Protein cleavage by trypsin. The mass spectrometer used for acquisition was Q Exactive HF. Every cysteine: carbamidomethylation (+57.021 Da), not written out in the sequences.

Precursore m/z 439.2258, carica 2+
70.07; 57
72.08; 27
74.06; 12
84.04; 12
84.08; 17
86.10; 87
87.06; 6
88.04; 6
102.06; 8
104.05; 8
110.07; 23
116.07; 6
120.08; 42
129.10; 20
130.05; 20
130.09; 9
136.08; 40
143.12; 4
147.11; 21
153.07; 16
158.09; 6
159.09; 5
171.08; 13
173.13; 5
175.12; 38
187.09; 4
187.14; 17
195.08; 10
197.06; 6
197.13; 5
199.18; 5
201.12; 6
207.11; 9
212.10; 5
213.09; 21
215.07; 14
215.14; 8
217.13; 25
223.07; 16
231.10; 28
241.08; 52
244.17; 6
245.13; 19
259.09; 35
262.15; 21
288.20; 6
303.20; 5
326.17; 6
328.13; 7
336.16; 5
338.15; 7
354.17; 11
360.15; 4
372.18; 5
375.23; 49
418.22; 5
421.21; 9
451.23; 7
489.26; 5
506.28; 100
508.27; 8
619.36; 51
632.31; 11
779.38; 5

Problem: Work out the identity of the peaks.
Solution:
506.28	y4
86.10	Imm-L/I
241.08	b2-18
619.36	y5
175.12	y1
259.09	b2
231.10	a2
245.13	y4-17^2
84.04	Imm-E-18
354.17	b3-18
102.06	a1
104.05	Imm-M
288.20	y2
158.09	y1-17
372.18	b3

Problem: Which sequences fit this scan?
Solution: EEIAM(ox)LR 0.95

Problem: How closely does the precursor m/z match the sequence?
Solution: The m/z calculates to 439.2260, so the error is -0.5 ppm.

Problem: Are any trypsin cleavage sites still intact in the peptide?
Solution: No.

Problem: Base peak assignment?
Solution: The signal at m/z 506.28 is annotated y4: the last 4 residues (AMLR), charge 1+.

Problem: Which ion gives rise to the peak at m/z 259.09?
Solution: Ion b2 is the peak at m/z 259.09: the first 2 residues (EE), charge 1+.